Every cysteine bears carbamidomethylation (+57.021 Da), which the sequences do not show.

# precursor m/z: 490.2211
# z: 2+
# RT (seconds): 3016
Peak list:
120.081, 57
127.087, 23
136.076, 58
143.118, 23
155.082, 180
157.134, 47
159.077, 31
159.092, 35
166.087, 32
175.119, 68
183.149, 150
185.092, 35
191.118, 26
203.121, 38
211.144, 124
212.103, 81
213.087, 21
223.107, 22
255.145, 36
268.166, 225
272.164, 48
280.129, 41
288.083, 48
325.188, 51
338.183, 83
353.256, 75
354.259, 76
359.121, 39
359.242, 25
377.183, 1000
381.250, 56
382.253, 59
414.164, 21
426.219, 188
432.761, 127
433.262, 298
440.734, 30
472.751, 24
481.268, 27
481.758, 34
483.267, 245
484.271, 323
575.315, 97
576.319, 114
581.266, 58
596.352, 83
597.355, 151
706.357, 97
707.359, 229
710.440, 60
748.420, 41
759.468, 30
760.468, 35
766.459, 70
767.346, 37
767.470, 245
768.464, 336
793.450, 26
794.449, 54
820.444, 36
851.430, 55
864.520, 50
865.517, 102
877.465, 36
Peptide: DPWQDYR
Chance of being right: 50%
Not ruled out: something unlisted, 50%
Marked peaks:
immonium Y 136.076
immonium W 159.092
y1 175.119
a2 185.092
b2 213.087
y2 338.183
y4 581.266
y5 767.346

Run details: The sample derives from Moorella thermoacetica ATCC 39073. Recorded for this sample: strain: ATCC 39073. Protein cleavage by trypsin. Instrument = Orbitrap Fusion Lumos; fragmentation = HCD.